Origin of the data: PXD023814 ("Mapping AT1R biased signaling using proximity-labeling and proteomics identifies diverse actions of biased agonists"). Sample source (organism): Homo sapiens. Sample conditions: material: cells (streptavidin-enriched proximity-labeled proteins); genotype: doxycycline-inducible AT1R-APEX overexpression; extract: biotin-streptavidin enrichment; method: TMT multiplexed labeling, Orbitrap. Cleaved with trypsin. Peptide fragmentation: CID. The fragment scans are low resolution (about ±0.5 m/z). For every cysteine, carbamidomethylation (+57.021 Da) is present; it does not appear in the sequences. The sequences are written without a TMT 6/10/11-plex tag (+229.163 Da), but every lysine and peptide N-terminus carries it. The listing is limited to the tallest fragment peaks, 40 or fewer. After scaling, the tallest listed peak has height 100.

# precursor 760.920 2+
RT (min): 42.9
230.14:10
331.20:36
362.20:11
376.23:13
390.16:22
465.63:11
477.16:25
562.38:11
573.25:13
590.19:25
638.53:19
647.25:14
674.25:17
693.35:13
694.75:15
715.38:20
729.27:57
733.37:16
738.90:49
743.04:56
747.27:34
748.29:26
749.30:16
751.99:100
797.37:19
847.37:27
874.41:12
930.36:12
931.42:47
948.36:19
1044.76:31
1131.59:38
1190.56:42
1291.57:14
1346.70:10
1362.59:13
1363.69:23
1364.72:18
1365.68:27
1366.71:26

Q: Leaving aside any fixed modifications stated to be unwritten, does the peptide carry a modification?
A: No modification to report.

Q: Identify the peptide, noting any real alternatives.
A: CSLGTVTLEVGR (99%)

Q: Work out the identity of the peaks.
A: y3 331.20; a1 362.20; b1 390.16; b2 477.16; a3 562.38; y5 573.25; b3 590.19; b4 647.25; y6 674.25; b5 748.29; b5 13C 749.30; precursor-H2O++ 751.99; b6 847.37; y8 874.41; b7-H2O 930.36; y9 931.42; b7 948.36; y10 1044.76; y11 1131.59; b9 1190.56; b11 1346.70